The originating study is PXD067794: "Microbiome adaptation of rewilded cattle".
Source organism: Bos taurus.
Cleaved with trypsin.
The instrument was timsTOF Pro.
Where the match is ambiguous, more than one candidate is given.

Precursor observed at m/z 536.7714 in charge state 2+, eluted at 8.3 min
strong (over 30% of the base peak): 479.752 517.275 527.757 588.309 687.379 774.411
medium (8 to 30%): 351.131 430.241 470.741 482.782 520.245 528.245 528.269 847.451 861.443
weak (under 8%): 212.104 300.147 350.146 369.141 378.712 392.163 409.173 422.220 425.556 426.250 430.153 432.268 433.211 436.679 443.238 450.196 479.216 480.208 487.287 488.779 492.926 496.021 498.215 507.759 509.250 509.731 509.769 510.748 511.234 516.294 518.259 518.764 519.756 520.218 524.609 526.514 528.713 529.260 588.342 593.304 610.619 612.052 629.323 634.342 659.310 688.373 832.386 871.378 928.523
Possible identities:
1. NPSSVASSPAR: high
PTMs: none
Theoretical neutral mass: 1071.5309 Da
Precursor error: -2.5 ppm
Matched intensity: 48%
Backbone bonds with an ion: 7 of 10
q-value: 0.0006
Protein: BRI3 binding protein (BRI3BP, F6QPX6)
Taxon: Bos taurus
Neutral mass: 1071.528 Da
Residues the ladder does not order: S8-R11
Ions assigned: y4 = 430.241 | y5 = 517.275 | y6 = 588.309 | y7 = 687.379 | y8 = 774.411 | y9 = 861.443 | y10^2 = 479.752 | b2 = 212.104 | y9-H2O^2 = 422.220 | b4-NH3 = 369.141 | PSSVAS internal = 529.260